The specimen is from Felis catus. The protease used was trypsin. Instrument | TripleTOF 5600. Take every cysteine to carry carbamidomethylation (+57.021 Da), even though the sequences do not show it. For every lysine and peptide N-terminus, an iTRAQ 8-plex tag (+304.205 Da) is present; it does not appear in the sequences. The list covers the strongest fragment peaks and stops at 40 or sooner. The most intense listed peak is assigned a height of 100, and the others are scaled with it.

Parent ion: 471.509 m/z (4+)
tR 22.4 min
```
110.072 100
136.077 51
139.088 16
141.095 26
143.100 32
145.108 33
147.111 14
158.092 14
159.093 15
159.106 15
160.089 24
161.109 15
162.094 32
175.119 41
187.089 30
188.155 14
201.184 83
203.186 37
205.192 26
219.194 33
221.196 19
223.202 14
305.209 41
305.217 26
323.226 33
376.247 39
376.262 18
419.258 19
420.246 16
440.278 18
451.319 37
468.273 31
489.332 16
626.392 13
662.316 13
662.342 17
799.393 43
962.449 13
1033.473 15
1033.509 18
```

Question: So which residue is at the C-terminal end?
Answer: R, arginine.

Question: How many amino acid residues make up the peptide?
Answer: 14 amino acid residues.

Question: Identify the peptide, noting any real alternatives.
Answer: NQDHYAVLGLGHVR
Estimated probability: 99%

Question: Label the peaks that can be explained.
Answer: 110.072: immonium H, 136.077: immonium Y, 158.092: y(1)-NH3, 175.119: y(1), 419.258: b(1), 468.273: y(4), 662.342: b(3), 799.393: b(4), 962.449: b(5), 1033.509: b(6)

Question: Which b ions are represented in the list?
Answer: b1, b3, b4, b5 and b6.

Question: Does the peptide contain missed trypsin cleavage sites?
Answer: The peptide contains none.

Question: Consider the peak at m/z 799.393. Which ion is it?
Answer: The ion b(4) gives the peak at m/z 799.393; it corresponds to the first 4 residues (NQDH), charge 1+.

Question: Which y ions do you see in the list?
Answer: y1 and y4.